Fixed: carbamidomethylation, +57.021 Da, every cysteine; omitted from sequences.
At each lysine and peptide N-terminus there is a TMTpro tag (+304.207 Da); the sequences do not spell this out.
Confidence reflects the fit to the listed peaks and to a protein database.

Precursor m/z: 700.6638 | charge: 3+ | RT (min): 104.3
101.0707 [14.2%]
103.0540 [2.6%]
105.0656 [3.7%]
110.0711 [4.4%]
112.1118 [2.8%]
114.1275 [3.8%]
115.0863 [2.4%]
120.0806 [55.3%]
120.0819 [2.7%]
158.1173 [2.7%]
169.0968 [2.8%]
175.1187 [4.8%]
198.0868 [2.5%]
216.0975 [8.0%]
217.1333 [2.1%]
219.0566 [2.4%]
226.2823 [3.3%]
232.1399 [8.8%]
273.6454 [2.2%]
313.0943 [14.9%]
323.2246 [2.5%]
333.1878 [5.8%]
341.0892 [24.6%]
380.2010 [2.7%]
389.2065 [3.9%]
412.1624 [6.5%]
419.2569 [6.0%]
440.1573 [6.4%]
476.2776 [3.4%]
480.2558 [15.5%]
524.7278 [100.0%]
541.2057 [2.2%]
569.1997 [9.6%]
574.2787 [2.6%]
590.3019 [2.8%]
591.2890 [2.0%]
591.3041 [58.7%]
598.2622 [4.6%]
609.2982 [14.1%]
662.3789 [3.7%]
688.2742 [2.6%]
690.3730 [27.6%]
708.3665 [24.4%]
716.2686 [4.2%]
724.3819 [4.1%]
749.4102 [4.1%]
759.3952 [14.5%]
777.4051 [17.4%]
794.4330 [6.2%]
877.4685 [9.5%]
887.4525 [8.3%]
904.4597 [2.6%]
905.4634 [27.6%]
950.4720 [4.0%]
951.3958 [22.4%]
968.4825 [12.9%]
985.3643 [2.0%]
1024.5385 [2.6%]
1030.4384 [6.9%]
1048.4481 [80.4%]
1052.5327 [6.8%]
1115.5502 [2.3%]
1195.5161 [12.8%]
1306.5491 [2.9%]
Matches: {"NGDVSQFPY[Phospho]VEFTGR": 0.99}
Modified residues: phosphorylation on Y9; Calculated mass: 2098.9686 Da; Share of listed intensity explained: 87%; Backbone bonds with an ion: 14 of 14; Source protein: Transmembrane protein 106B (TMEM106B, Q9NUM4); Location: 42-56; Measured neutral mass: 2098.970 Da
Assignments:
524.7278,y_8²⁺
1048.4481,y_8
591.3041,b_3
120.0806,imm. F
690.3730,b_4
905.4634,b_6
341.0892,internal-PY[Phospho]
708.3665,y_6
951.3958,y_7
777.4051,b_5
480.2558,y_4
313.0943,internal-PY[Phospho]-CO
759.3952,b_5-H2O
101.0707,imm. Q
609.2982,y_5
1195.5161,y_9
569.1997,internal-PY[Phospho]VE
877.4685,a_6
232.1399,y_2
887.4525,b_6-H2O
216.0975,internal-SQ
1030.4384,y_8-H2O
1052.5327,b_7
440.1573,internal-PY[Phospho]V
419.2569,b_1
333.1878,y_3
175.1187,y_1
598.2622,y_9²⁺
716.2686,internal-PY[Phospho]VEF
749.4102,a_5
662.3789,a_4
476.2776,b_2
1306.5491,y_10-NH3
1024.5385,a_7
574.2787,b_3-NH3
198.0868,internal-SQ-H2O
591.2890,y_5-H2O

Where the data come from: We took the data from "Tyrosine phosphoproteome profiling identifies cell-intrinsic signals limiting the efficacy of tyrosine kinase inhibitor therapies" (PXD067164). The sample is from Homo sapiens. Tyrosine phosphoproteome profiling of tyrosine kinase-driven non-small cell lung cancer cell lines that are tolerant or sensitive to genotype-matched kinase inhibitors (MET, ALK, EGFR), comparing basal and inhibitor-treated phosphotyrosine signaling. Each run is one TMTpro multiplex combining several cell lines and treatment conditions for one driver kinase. Urea lysis, reduction/alkylation, trypsin digestion, C18 desalting, TMTpro labelling and pooling, anti-phosphotyrosine (4G10, PT-66) immunoprecipitation plus Fe-NTA enrichment; 140-min C18 nanoLC gradient, DDA on Orbitrap Exploris 480. enzyme=trypsin. The spectra come from Orbitrap Exploris 480, and fragmentation was by HCD.